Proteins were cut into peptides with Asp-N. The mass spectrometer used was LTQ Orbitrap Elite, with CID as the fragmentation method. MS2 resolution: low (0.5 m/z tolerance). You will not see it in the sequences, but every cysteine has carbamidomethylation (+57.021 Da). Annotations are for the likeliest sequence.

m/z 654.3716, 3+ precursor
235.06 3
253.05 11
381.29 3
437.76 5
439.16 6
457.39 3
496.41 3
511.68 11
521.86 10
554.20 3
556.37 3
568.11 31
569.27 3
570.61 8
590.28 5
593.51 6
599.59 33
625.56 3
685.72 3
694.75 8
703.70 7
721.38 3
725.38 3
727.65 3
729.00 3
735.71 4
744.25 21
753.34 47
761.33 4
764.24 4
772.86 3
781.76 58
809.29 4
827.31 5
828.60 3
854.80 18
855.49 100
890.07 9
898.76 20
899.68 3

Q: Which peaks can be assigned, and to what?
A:
253.05,y2
556.37,y5
827.31,y8
381.29,b7++
437.76,b8++
511.68,b9++
568.11,b10++
753.34,b14++
781.76,b15++
855.49,b16++
570.61,b16+++
898.76,b17++
599.59,b17+++
235.06,y2-H2O
439.16,y4-H2O

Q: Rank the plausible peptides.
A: {"GRILIAHLFLPSSVGFSF": 0.99}